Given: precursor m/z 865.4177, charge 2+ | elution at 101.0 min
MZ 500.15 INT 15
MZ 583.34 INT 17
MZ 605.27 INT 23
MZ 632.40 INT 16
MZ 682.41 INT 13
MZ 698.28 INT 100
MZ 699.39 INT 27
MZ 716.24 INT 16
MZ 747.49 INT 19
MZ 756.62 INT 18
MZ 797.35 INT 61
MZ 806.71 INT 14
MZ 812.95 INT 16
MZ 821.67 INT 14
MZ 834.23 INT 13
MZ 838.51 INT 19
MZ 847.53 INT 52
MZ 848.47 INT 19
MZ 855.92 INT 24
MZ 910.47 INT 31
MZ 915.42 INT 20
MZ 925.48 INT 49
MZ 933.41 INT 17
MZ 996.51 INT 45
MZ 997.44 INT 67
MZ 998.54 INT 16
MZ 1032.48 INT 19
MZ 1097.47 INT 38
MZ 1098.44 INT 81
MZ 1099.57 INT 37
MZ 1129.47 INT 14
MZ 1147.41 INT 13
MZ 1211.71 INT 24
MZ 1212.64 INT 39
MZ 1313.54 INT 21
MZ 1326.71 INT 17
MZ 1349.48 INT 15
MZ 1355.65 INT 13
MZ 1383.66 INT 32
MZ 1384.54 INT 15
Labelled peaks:
| m/z | ion |
|---|---|
| 698.28 | y5 |
| 797.35 | y6 +V |
| 910.47 | y7 +L |
| 997.44 | y8 +S |
| 1098.44 | y9 +T |
| 1211.71 | y10 +I |
| 1326.71 | y11 +D |
| 1383.66 | y12 +G |
| 756.62 | y13^2+ +Q |
| 632.40 | b6 |
| 933.41 | b9 +TSL |
| 1032.48 | b10 +V |
| 1355.65 | b12 +C[Carbamidomethyl]Y |
| 747.49 | y13-18^2+ |
| 716.24 | b7-17 |
| 915.42 | b9-18 |
| 699.39 | y5 13C |
| 998.54 | y8 13C |
| 1099.57 | y9 13C |
| 1384.54 | y12 13C |
Best candidate: FAQGDITSLVC[Carbamidomethyl]YNNK
Match probability: 99%
Runners-up: nothing close
PTMs: carbamidomethylation on C11
Calculated monoisotopic mass: 1728.8141 Da
Bond coverage: 10 of 14
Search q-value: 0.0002
Protein: Junctional adhesion molecule A (F11R, A0A8I3Q8L7)
Position in protein: 162-176
Order not fixed by the main ion series: F1-A2, C11-Y12, N13-K15

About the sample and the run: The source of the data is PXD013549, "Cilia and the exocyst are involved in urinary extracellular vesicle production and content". Source organism: Canis lupus familiaris. Recorded for this sample: strain: MDCK; material: extracellular vesicles from conditioned medium; medium: MEM with 5% exosome-depleted FBS; extract: ultracentrifugation pellet, tryptic digest. Peptides were produced with trypsin as the protease. The instrument in this experiment was LTQ Orbitrap Elite. Fragment m/z values are accurate only to about 0.5.